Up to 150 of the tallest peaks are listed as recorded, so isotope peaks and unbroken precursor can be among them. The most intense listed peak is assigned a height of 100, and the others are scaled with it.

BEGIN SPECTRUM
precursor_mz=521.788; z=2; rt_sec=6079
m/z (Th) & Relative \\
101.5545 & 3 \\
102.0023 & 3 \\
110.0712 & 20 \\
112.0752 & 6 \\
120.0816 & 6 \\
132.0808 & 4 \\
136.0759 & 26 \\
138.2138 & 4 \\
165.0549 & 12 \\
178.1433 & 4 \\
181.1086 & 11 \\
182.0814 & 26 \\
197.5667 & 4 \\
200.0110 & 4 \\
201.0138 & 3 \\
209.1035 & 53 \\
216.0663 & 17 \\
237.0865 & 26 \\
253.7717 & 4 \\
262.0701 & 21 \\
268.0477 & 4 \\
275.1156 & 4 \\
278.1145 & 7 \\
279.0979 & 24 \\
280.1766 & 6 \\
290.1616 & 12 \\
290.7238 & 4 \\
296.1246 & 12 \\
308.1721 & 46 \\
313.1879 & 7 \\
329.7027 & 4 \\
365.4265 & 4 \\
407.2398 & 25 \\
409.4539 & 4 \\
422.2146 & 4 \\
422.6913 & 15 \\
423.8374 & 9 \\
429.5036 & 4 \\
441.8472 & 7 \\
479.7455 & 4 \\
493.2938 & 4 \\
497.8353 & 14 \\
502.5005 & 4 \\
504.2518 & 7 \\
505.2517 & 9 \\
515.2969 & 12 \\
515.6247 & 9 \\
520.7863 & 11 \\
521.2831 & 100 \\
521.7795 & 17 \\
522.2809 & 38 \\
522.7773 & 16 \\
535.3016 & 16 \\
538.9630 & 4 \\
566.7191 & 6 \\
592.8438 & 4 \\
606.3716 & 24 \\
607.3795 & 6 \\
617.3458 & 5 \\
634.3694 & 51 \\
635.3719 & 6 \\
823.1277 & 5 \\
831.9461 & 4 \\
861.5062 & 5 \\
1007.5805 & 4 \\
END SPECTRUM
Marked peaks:
182.0814	y1
296.1246	y2
209.1035	b2
308.1721	b3
407.2398	b4
634.3694	b6
278.1145	y2-H2O
279.0979	y2-NH3
290.1616	b3-H2O
504.2518	b5-NH3
617.3458	b6-NH3
181.1086	a2
280.1766	a3
606.3716	a6
313.1879	int VVN
110.0712	immonium H
136.0759	immonium Y
607.3795	a6 M+1
635.3719	b6 M+1
Possible peptides:
1. HAVVNLINY 99%
Mods: none; Chemical formula: C48H75N13O13; Cleavages seen: 6 of 8; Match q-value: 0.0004; Protein match: Catenin beta-1 (CTNNB1, P35222); Taxon: Homo sapiens

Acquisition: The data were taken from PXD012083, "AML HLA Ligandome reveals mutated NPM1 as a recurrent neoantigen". The sample was obtained from Homo sapiens. Sample preparation did not include digestion with a protease. Precursors were fragmented using HCD.